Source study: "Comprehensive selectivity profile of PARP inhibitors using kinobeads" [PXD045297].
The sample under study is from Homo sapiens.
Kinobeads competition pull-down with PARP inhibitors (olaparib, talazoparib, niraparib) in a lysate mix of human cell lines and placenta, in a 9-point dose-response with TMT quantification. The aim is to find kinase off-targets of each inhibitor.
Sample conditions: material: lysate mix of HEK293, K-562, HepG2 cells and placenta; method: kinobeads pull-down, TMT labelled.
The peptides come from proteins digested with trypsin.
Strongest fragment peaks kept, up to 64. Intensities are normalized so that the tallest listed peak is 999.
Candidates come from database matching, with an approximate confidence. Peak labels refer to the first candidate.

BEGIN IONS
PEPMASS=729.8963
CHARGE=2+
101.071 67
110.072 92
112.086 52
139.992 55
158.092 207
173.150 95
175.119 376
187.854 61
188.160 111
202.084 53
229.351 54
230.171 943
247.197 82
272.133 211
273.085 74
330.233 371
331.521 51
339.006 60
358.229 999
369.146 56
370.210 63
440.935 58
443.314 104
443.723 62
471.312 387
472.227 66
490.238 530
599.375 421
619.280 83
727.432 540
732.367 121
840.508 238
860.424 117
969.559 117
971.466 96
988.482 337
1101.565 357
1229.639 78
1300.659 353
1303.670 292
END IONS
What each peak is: 101.071 [immonium Q], 112.086 [immonium R-17], 158.092 [y1-17], 175.119 [y1], 202.084 [internal-SN], 230.171 [tag ion], 272.133 [y2-17], 330.233 [a1], 358.229 [b1], 370.210 [internal-IQQ], 443.314 [a2], 471.312 [b2], 472.227 [y4-18], 490.238 [y4], 599.375 [b3], 619.280 [y5], 727.432 [b4], 732.367 [y6], 840.508 [b5], 860.424 [y7], 969.559 [b6], 971.466 [y8-17], 988.482 [y8], 1101.565 [y9]
Suggested sequence: (tmt)-QIQQLESNNR, 99%
Elemental formula: C57[13C]4H104N19[15N]O21
Calculated monoisotopic mass: 1457.7789 Da
Error: -0.6 ppm
Explained intensity: 81%
Bond coverage: 7 of 9